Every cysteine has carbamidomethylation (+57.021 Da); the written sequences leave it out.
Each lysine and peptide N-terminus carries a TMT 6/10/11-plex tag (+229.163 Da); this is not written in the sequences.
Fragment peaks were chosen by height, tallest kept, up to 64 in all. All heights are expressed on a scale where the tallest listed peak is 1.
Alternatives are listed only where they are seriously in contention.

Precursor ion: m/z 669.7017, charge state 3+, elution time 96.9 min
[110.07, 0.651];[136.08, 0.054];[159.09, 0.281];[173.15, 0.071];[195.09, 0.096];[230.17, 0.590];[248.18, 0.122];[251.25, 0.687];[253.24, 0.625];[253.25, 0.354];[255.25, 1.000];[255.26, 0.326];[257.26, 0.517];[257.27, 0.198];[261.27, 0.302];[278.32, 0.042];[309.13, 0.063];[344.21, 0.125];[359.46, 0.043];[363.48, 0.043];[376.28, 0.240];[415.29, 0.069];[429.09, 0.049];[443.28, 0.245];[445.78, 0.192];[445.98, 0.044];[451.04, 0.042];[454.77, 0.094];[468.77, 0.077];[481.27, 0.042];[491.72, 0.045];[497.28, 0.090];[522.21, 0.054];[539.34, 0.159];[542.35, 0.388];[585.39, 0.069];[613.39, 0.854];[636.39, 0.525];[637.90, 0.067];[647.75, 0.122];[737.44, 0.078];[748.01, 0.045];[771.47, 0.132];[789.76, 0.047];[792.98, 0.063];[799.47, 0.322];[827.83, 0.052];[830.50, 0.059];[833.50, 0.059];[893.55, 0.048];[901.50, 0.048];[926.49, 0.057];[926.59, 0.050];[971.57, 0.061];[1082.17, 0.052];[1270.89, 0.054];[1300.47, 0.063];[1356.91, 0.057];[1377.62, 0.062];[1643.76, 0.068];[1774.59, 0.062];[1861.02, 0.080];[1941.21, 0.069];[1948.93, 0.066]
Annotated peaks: y1+ (376.28) | y2+ (539.34) | y3+ (636.39) | y4+ (737.44) | b1+ (344.21) | b2+ (443.28) | b3+ (542.35) | b4+ (613.39) | b5+ (799.47) | b6++ (468.77) | b7++ (497.28) | a2+ (415.29) | a4+ (585.39) | a5+ (771.47) | internal HGN (309.13) | H immonium (110.07) | Y immonium (136.08) | W immonium (159.09) | whole tag (230.17)
Best match: NVVAWHGNYTPYK
Match probability: 0.99
Runners-up: n/a
Theoretical neutral mass: 2006.0780 Da
Explained intensity: 44%
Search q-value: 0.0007
Source protein: Homogentisate 1,2-dioxygenase (A0A3Q2CKA6)
Species: Cyprinodon variegatus
Neutral mass: 2006.083 Da

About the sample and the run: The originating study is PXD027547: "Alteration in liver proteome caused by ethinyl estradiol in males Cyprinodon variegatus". The sample was prepared from Cyprinodon variegatus. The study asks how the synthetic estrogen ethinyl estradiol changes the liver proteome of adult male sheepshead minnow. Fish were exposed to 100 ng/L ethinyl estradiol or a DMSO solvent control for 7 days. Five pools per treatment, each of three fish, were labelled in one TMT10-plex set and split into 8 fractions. Conditions of this sample: run type: fraction series; material: liver; sex: male; TMT mix: 5 ethinyl estradiol 100 ng/L pools and 5 solvent control (DMSO) pools; time: 7 days exposure. The enzyme used for digestion was trypsin. The data come from LTQ Orbitrap Elite.